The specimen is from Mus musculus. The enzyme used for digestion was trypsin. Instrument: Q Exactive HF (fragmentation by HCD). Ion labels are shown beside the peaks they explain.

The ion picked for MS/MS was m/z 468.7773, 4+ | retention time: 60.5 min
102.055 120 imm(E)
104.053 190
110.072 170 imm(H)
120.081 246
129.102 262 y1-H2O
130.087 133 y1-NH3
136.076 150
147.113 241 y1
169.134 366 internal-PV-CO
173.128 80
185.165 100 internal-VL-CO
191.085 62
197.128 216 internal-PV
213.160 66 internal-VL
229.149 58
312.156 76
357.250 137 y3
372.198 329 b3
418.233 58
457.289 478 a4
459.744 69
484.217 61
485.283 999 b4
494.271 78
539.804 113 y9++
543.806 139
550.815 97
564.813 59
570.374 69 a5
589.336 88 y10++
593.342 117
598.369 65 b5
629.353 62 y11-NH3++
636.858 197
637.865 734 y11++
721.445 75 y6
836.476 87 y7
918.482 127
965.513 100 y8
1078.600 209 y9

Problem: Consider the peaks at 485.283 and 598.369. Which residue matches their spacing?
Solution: Observed 113.086, residue mass 113.084, matched to leucine or isoleucine (L/I).

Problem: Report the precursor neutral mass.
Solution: (m/z − 1.00728) × 4 = 1871.080 Da.

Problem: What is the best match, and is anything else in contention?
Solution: RTNIIPVLEDARHPLK
P(correct): 0.99

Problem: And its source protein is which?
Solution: RNA 2'-O-methyltransferase FBLL1 (Fbll1, Q80WS3), residues 201 to 216.

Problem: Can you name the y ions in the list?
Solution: y1, y3, y6, y7, y8, y9, y10 and y11.